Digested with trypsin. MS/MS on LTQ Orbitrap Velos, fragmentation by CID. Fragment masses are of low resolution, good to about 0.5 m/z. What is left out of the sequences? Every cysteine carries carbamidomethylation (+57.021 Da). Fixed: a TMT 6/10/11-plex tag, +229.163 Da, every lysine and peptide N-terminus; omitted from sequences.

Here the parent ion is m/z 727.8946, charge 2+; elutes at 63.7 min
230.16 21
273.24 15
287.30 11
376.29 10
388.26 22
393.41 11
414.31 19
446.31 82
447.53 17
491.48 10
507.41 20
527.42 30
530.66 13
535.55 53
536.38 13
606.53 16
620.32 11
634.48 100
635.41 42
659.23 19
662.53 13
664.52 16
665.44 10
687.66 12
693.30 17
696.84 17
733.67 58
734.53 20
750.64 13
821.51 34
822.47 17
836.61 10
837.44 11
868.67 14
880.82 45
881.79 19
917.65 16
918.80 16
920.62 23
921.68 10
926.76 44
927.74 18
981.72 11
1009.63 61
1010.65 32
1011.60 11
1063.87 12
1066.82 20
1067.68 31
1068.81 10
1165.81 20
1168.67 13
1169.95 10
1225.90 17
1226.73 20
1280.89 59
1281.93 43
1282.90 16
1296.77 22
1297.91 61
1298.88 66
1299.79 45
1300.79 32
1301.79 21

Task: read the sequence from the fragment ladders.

Precursor m/z = 727.8946, charge = 2+, neutral mass = 1453.775 Da.

y series, read from the C-terminus, beginning at water plus a proton (19.018):
y 446.31: +427.29 = a gap of unknown composition
y 821.51: +375.20 = a gap of unknown composition
y 920.62: +99.11 = V
y 1067.68: +147.06 = F
y 1168.67: +100.99 = T
Taking the last y ion from MH+ leaves 286.11 = G with the terminal +229.16

b series, reading in from the N-terminus, initial value a proton (1.007):
b1 287.30: +286.29 = G with the terminal +229.16
b2 388.26: +100.96 = T
b3 535.55: +147.29 = F
b4 634.48: +98.93 = V
b5 733.67: +99.19 = V
b6 880.82: +147.15 = F
b7 1009.63: +128.81 = E
b8 1066.82: +57.19 = G
b9 1165.81: +98.99 = V
b10 1280.89: +115.08 = D
Step from the final b ion to the whole peptide (MH+ - H2O): 155.88 = R

GTFVVFEGVDR is the matched peptide, and its calculated mass is 1453.777 Da.

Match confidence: 99%
Fragment matches:
* 273.24 = y2-NH3
* 287.30 = b1
* 388.26 = b2
* 446.31 = y4
* 507.41 = a3
* 535.55 = b3
* 536.38 = b3 iso1
* 606.53 = a4
* 634.48 = b4
* 635.41 = b4 iso1
* 733.67 = b5
* 734.53 = b5 iso1
* 821.51 = y7
* 822.47 = y7 iso1
* 880.82 = b6
* 881.79 = b6 iso1
* 920.62 = y8
* 921.68 = y8 iso1
* 1009.63 = b7
* 1010.65 = b7 iso1
* 1066.82 = b8
* 1067.68 = y9
* 1068.81 = y9 iso1
* 1165.81 = b9
* 1168.67 = y10
* 1280.89 = b10
* 1281.93 = b10 iso1